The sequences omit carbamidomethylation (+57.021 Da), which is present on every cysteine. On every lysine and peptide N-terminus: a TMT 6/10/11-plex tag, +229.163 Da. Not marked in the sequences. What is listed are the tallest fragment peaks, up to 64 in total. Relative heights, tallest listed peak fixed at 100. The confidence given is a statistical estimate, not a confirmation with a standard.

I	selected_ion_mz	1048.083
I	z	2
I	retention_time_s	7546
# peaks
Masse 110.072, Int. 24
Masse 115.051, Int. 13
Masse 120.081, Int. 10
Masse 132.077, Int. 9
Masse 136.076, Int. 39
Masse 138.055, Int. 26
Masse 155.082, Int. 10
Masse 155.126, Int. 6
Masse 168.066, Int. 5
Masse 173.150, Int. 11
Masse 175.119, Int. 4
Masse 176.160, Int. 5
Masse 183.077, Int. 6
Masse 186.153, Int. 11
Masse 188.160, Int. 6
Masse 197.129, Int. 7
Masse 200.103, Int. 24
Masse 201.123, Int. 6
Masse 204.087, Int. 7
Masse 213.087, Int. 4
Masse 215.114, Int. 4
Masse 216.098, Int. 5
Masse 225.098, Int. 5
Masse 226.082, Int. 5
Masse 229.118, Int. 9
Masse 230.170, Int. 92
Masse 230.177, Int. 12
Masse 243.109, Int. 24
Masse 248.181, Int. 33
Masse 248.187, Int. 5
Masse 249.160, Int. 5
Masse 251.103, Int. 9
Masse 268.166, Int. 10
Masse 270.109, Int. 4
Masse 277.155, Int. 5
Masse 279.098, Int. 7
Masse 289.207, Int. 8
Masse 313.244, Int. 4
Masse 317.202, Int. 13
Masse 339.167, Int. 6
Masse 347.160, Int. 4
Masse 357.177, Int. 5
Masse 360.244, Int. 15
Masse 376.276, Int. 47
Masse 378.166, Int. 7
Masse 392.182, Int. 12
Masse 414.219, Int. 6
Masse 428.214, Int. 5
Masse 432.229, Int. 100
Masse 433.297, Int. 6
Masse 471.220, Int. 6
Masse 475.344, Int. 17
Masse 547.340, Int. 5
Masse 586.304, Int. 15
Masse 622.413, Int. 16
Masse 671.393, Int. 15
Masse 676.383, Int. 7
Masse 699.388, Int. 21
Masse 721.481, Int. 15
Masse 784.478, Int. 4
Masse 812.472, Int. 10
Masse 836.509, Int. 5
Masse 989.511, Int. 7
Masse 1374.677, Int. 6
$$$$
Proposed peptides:
#1 SDPGLLTNTMDVFVK (99%)
Formula: C88[13C]8H157N19[15N]2O28S
Monoisotopic mass: 2094.1437 Da
Matched intensity: 48%
Bonds covered: 10 of 14
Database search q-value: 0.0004
Species: Homo sapiens
Observed mass: 2094.151 Da
Order not shown by the fragments: P3-G4, T7-M10
Ions assigned:
* 432.23 = b2
* 230.17 = intact tag
* 376.28 = y1
* 699.39 = b5
* 475.34 = y2
* 622.41 = y3
* 721.48 = y4
* 671.39 = a5
* 586.30 = b4
* 317.20 = b1
* 812.47 = b6
* 120.08 = immonium F
* 268.17 = internal PGL
* 289.21 = a1
* 414.22 = b2-H2O
* 1374.68 = b11
* 836.51 = y5
* 784.48 = a6
* 270.11 = internal DPG

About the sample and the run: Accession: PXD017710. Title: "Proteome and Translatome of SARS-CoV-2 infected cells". organism=Homo sapiens. Proteins were proteolysed with trypsin. Setup: Q Exactive HF, HCD.